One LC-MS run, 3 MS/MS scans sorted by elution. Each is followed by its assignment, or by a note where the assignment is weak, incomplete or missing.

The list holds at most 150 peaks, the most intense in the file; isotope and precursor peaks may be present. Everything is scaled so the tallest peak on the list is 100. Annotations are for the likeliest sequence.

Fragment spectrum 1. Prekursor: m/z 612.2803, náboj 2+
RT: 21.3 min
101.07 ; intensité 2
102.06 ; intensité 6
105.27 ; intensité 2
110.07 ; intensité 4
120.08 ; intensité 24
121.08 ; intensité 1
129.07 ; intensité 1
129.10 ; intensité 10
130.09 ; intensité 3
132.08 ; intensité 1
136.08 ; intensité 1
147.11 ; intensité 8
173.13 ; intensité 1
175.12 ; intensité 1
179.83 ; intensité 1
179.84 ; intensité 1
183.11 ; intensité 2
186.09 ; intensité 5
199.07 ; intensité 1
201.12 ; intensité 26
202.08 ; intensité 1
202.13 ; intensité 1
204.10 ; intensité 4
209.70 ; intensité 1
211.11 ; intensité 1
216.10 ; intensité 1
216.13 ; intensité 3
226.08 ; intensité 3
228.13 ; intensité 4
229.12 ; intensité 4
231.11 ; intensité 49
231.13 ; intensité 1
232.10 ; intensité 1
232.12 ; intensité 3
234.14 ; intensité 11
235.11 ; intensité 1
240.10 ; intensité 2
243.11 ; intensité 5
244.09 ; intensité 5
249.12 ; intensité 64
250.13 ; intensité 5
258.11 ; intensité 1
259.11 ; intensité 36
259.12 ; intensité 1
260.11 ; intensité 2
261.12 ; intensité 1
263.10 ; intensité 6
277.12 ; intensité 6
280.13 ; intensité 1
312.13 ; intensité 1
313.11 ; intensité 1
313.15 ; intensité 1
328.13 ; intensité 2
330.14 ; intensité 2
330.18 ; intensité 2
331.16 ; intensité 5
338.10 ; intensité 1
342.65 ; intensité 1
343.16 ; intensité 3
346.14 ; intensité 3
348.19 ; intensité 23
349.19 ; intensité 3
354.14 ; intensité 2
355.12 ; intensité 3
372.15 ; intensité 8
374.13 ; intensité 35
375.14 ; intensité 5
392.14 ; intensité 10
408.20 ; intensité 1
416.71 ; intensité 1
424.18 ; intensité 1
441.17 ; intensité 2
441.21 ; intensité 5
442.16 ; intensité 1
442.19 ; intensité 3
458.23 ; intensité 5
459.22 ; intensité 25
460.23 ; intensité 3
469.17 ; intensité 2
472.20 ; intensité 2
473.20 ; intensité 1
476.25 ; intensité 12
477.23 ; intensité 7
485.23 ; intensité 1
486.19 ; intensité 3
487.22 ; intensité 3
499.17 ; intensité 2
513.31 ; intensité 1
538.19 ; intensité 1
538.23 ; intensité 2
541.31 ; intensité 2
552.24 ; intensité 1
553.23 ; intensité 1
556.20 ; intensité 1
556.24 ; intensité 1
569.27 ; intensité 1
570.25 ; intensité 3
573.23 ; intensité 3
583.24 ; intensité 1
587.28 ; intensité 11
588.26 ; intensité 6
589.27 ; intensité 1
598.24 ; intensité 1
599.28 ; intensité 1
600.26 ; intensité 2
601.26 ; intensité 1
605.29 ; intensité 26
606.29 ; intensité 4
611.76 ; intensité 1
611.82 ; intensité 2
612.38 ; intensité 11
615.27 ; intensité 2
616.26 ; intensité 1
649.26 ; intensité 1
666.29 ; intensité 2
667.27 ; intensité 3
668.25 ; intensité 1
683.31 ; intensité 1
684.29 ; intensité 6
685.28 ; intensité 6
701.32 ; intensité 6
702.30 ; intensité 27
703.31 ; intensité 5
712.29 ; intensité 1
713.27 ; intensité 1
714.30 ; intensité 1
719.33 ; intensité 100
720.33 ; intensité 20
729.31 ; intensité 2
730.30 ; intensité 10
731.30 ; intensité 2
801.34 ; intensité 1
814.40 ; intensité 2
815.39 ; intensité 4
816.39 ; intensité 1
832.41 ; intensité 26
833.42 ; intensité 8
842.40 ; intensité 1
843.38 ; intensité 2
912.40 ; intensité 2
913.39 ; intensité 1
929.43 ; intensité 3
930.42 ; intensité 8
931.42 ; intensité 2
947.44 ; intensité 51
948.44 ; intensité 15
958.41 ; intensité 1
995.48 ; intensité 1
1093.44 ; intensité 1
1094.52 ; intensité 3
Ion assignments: 147.11 = y1 | 234.14 = y2 | 348.19 = y3 | 476.25 = y4 | 605.29 = y5 | 719.33 = y6 | 832.41 = y7 | 416.71 = y7++ | 947.44 = y8 | 1094.52 = y9 | 277.12 = b2 | 392.14 = b3 | 129.10 = y1-H2O | 130.09 = y1-NH3 | 216.13 = y2-H2O | 330.18 = y3-H2O | 331.16 = y3-NH3 | 458.23 = y4-H2O | 459.22 = y4-NH3 | 587.28 = y5-H2O | 588.26 = y5-NH3 | 701.32 = y6-H2O | 702.30 = y6-NH3 | 814.40 = y7-H2O | 815.39 = y7-NH3 | 408.20 = y7-NH3++ | 929.43 = y8-H2O | 930.42 = y8-NH3 | 259.11 = b2-H2O | 374.13 = b3-H2O | 487.22 = b4-H2O | 730.30 = b6-H2O | 102.06 = a1 | 249.12 = a2 | 201.12 = internal-DI-CO | 202.08 = internal-NS | 216.10 = internal-NQ(+0.98)-CO | 228.13 = internal-IN | 229.12 = internal-DI | 235.11 = internal-FD-CO | 243.11 = internal-QN | 244.09 = internal-NQ(+0.98) | 258.11 = internal-Q(+0.98)Q | 263.10 = internal-FD | 312.13 = internal-QNS-H2O | 330.14 = internal-QNS | 343.16 = internal-DIN | 372.15 = internal-NQ(+0.98)Q | 472.20 = internal-DINQ(+0.98) | 485.23 = internal-INQ(+0.98)Q | 486.19 = internal-NQ(+0.98)QN | 101.07 = immonium Q | 120.08 = immonium F | 121.08 = immonium F M+1 | 202.13 = internal-DI-CO M+1 | 250.13 = a2 M+1 | 260.11 = b2-H2O M+1 | 349.19 = y3 M+1 | 375.14 = b3-H2O M+1 | 460.23 = y4-NH3 M+1 | 473.20 = internal-DINQ(+0.98) M+1 | 589.27 = y5-NH3 M+1 | 606.29 = y5 M+1 | 703.31 = y6-NH3 M+1 | 720.33 = y6 M+1 | 731.30 = b6-H2O M+1 | 816.39 = y7-NH3 M+1 | 833.42 = y7 M+1 | 931.42 = y8-NH3 M+1 | 948.44 = y8 M+1
Proposed peptide: EFDINQ(+0.98)QNSK 0.80; or EFDINQQ(+0.98)NSK 0.20
Too few site-determining ions to place the modification firmly.

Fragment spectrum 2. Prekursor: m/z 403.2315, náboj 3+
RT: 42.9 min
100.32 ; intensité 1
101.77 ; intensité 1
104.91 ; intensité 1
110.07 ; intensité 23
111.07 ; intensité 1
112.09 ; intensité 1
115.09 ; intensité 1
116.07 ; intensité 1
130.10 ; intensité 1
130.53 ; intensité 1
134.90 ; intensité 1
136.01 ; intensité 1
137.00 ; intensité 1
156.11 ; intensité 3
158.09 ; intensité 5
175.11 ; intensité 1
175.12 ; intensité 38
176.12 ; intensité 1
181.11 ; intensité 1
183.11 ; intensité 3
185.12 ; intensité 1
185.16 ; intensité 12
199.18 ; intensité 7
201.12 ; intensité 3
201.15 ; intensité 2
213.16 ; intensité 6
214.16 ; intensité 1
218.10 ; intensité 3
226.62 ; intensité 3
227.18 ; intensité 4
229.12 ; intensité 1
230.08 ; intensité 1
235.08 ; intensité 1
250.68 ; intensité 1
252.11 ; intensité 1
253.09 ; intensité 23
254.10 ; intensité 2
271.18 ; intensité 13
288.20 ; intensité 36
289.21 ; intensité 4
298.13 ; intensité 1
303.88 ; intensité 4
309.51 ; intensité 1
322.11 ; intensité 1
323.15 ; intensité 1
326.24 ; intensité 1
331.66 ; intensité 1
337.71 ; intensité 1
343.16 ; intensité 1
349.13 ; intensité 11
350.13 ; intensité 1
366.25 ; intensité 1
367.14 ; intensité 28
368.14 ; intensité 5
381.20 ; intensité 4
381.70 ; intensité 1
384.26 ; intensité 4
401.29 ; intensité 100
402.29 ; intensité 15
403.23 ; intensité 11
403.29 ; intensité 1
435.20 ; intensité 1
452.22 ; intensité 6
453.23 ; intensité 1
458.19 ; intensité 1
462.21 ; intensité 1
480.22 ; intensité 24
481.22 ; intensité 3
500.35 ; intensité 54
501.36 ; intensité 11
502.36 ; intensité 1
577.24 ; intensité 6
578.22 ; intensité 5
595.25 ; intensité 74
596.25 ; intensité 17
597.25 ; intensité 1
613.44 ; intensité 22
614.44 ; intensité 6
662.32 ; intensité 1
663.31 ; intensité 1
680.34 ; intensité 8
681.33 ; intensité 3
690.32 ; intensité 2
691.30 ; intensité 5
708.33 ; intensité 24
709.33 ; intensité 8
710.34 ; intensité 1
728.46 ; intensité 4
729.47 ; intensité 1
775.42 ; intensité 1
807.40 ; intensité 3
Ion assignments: 175.12 = y1 | 288.20 = y2 | 401.29 = y3 | 201.15 = y3++ | 500.35 = y4 | 250.68 = y4++ | 613.44 = y5 | 728.46 = y6 | 253.09 = b2 | 367.14 = b3 | 480.22 = b4 | 595.25 = b5 | 298.13 = b5++ | 708.33 = b6 | 807.40 = b7 | 158.09 = y1-NH3 | 271.18 = y2-NH3 | 384.26 = y3-NH3 | 235.08 = b2-H2O | 349.13 = b3-H2O | 462.21 = b4-H2O | 577.24 = b5-H2O | 578.22 = b5-NH3 | 690.32 = b6-H2O | 691.30 = b6-NH3 | 452.22 = a4 | 680.34 = a6 | 403.23 = p+++ | 185.16 = internal-LV-CO | 199.18 = internal-II-CO | 201.12 = internal-LD-CO | 213.16 = internal-LV | 227.18 = internal-II | 229.12 = internal-LD | 230.08 = internal-N(+0.98)N | 326.24 = internal-LVI | 343.16 = internal-N(+0.98)NL | 458.19 = internal-N(+0.98)NLD | 110.07 = immonium H | 112.09 = immonium R-NH3 | 111.07 = immonium H M+1 | 176.12 = y1 M+1 | 214.16 = internal-LV M+1 | 254.10 = b2 M+1 | 289.21 = y2 M+1 | 350.13 = b3-H2O M+1 | 368.14 = b3 M+1 | 402.29 = y3 M+1 | 403.29 = y3 M+2 | 453.23 = a4 M+1 | 481.22 = b4 M+1 | 501.36 = y4 M+1 | 502.36 = y4 M+2 | 596.25 = b5 M+1 | 597.25 = b5 M+2 | 614.44 = y5 M+1 | 681.33 = a6 M+1 | 709.33 = b6 M+1 | 710.34 = b6 M+2 | 729.47 = y6 M+1
Proposed peptide: HN(+0.98)NLDLVIIR 0.75; or HNN(+0.98)LDLVIIR 0.20
Too few site-determining ions to place the modification firmly.

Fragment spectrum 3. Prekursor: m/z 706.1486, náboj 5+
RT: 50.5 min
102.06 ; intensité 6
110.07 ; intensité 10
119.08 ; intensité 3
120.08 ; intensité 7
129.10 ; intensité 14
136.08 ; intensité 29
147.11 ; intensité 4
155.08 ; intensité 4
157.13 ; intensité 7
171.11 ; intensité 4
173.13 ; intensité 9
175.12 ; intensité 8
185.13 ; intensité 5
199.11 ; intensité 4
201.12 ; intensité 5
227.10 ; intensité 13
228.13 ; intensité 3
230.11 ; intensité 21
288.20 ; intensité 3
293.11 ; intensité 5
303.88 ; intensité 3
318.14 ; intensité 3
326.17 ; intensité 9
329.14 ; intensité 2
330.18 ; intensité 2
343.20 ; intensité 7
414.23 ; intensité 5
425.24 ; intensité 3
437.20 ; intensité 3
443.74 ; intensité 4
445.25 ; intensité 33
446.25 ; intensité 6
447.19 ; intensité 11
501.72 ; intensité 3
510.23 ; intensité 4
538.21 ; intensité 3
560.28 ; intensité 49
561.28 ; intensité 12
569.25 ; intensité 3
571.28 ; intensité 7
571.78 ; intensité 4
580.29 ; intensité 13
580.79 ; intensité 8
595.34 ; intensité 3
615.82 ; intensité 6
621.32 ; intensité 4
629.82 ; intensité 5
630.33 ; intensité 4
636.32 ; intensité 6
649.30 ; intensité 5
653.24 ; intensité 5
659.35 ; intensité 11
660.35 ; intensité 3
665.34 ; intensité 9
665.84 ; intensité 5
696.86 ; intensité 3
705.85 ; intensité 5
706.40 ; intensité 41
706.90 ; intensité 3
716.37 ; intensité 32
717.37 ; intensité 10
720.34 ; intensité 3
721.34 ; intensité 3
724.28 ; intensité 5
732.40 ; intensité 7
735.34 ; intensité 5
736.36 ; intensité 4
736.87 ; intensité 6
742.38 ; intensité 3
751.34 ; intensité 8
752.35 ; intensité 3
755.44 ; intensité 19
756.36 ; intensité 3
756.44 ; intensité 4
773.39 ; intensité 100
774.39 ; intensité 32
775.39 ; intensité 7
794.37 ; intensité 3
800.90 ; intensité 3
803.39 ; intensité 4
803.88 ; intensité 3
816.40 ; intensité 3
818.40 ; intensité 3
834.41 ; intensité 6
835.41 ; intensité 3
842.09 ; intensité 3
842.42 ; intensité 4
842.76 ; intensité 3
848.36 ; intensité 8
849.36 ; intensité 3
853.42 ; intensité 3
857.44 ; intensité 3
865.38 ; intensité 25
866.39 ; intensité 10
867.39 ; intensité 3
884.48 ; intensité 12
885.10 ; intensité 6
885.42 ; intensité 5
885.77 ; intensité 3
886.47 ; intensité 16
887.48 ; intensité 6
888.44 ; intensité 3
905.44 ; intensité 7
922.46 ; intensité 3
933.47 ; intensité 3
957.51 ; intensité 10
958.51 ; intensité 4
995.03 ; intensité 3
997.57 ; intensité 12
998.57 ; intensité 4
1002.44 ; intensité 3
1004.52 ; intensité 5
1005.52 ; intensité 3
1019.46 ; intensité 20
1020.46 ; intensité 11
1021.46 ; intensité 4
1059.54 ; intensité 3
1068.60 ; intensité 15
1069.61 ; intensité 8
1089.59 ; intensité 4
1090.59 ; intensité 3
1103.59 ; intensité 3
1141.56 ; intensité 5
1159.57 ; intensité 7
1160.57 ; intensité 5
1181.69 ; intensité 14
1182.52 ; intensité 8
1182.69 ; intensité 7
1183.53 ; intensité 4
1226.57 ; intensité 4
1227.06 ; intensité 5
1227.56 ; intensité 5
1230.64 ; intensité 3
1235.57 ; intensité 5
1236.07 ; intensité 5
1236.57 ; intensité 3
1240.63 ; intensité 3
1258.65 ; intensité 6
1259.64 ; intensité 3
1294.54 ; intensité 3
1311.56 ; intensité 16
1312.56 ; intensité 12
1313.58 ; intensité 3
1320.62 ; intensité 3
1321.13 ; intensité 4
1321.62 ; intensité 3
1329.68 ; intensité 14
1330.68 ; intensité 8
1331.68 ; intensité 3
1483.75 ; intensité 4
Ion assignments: 175.12 = y1 | 445.25 = y4 | 560.28 = y5 | 659.35 = y6 | 330.18 = y6++ | 716.37 = y7 | 773.39 = y8 | 886.47 = y9 | 443.74 = y9++ | 957.51 = y10 | 1329.68 = y14 | 665.34 = y14++ | 1483.75 = y16 | 742.38 = y16++ | 995.03 = y21++ | 636.32 = b5 | 751.34 = b6 | 865.38 = b7 | 1019.46 = b9 | 510.23 = b9++ | 1182.52 = b10 | 1311.56 = b11 | 1235.57 = b23++ | 1320.62 = b25++ | 756.36 = y8-NH3 | 848.36 = b7-NH3 | 1002.44 = b9-NH3 | 501.72 = b9-NH3++ | 1294.54 = b11-NH3 | 1226.57 = b23-H2O++ | 155.08 = internal-PG | 157.13 = internal-AI-CO | 171.11 = internal-VA | 173.13 = internal-SI-CO | 185.13 = internal-AI | 199.11 = internal-EP-CO | 201.12 = internal-SI | 227.10 = internal-EP | 228.13 = internal-IGG | 293.11 = internal-YE | 318.14 = internal-PGY | 326.17 = internal-PEV | 329.14 = internal-GGVD | 425.24 = internal-PEVV | 447.19 = internal-PGYE | 595.34 = internal-PEVVAV | 102.06 = immonium E | 110.07 = immonium H | 120.08 = immonium F | 136.08 = immonium Y | 446.25 = y4 M+1 | 561.28 = y5 M+1 | 660.35 = y6 M+1 | 665.84 = y14++ M+1 | 717.37 = y7 M+1 | 752.35 = b6 M+1 | 774.39 = y8 M+1 | 775.39 = y8 M+2 | 849.36 = b7-NH3 M+1 | 866.39 = b7 M+1 | 867.39 = b7 M+2 | 887.48 = y9 M+1 | 958.51 = y10 M+1 | 1020.46 = b9 M+1 | 1021.46 = b9 M+2 | 1183.53 = b10 M+1 | 1227.06 = b23-H2O++ M+1 | 1227.56 = b23-H2O++ M+2 | 1236.07 = b23++ M+1 | 1236.57 = b23++ M+2 | 1312.56 = b11 M+1 | 1313.58 = b11 M+2 | 1321.13 = b25++ M+1 | 1321.62 = b25++ M+2 | 1330.68 = y14 M+1 | 1331.68 = y14 M+2
Proposed peptide: KC(+57.02)FSIDNPGYEPEVVAVHPGGDTVAIGGVDGNVR isolated at M+1 0.99
PTMs: carbamidomethylation on C2

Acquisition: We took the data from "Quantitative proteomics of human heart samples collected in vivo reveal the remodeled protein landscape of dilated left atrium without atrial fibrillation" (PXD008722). Sample source (organism): Homo sapiens. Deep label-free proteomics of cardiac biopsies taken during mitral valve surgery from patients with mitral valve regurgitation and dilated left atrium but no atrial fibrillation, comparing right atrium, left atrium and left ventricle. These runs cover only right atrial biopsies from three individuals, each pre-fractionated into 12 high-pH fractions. Recorded for this sample: material: right atrium biopsy; clinical group: mitral valve regurgitation; fraction: 12. The proteins had been digested by trypsin. The measurements used Q Exactive as the mass spectrometer and HCD for fragmentation.